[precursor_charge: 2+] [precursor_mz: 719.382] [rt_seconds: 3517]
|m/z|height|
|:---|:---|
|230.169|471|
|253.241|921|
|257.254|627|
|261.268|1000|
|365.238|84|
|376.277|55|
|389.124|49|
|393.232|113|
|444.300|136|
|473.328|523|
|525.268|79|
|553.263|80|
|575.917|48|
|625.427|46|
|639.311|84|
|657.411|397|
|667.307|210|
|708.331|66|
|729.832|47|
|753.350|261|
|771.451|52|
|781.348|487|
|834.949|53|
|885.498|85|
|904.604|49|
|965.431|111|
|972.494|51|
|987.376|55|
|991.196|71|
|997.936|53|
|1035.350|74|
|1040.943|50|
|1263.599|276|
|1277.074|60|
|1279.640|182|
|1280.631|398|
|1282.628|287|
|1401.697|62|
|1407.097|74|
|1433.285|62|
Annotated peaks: 376.277 [y1] | 473.328 [y2] | 657.411 [y4] | 771.451 [y5] | 885.498 [y6] | 393.232 [b1] | 553.263 [b2] | 667.307 [b3] | 781.348 [b4] | 965.431 [b6] | 365.238 [a1] | 525.268 [a2] | 639.311 [a3] | 753.350 [a4] | 389.124 [internal C(cam)NN] | 230.169 [intact tag]
Top hit: (tmt)-YC(cam)NNPSPK(tmt)
Reliability: 0.99
Alternatives: none
Modified residues: a TMT 6/10/11-plex tag on the N-terminus, carbamidomethylation on C2 and a TMT 6/10/11-plex tag on K8 | Formula: C57[13C]8H102N14[15N]2O18S | Calculated monoisotopic mass: 1436.7488 Da | Matched intensity: 40% | Precursor neutral mass: 1436.749 Da | Order not shown by the fragments: P5-S6

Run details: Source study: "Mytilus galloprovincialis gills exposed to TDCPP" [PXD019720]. The analysed material came from Mytilus galloprovincialis. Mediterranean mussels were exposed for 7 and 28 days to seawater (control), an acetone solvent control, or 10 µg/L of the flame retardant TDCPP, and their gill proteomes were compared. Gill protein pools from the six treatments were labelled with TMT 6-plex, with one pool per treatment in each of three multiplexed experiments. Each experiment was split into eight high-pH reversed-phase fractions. Sample details: run type: fraction series; material: gills; mixed conditions: control, solvent control (acetone) and TDCPP 10 µg/L at 7 and 28 days; extract: high pH reversed-phase peptide fraction; fraction: fraction 4. enzyme=trypsin. Analysis was carried out on LTQ Orbitrap Elite.